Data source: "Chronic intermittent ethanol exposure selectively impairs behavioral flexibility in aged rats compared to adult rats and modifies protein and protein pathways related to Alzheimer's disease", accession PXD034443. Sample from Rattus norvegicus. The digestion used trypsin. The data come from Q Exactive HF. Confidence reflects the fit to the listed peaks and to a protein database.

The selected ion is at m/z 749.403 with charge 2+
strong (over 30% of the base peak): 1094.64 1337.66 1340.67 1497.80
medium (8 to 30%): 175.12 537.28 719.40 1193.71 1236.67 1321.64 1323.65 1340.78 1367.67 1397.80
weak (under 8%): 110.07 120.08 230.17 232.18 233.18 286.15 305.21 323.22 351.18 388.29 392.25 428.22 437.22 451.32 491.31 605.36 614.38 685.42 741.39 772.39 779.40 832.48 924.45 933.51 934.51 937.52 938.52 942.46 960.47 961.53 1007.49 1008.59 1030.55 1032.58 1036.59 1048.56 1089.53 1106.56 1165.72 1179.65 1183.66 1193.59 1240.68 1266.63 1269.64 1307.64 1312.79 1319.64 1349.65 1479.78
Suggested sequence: (+304.21)-SVNNLESFQR
Est. probability: 0.90
Other candidates: nothing close
PTMs: a TMTpro tag on the N-terminus
Formula: C58[13C]7H105N17[15N]2O21
Monoisotopic mass: 1496.7908 Da
Matched intensity: 26%
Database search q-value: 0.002
Cleavage: one end was not made by the enzyme
Stretches of unproven order: F8-Q9
Ion assignments: 120.08 = immonium F; 175.12 = y1; 286.15 = y2-NH3; 305.21 = intact tag; 392.25 = b1; 491.31 = b2; 537.28 = y4; 605.36 = b3; 719.40 = b4; 779.40 = y6; 832.48 = b5; 961.53 = b6; 1007.49 = y8; 1030.55 = b7-H2O; 1048.56 = b7; 1089.53 = y9-NH3; 1106.56 = y9; 1497.80 = prec